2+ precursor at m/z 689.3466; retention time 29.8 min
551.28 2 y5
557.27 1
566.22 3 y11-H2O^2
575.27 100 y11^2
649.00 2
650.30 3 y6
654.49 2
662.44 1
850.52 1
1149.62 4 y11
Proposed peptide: VEPN(+0.98)STVVSTSTR
P(correct): 85%
Chemical formula: C56H96N16O24; Calculated mass: 1376.6783 Da; Bonds covered: 3 of 12; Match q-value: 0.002; Neutral mass: 1376.679 Da; Residues whose order the peaks leave open: V1-E2, P3-V7, S9-R13

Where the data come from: The digest was prepared with trypsin. The fragment scans are low resolution (about ±0.5 m/z).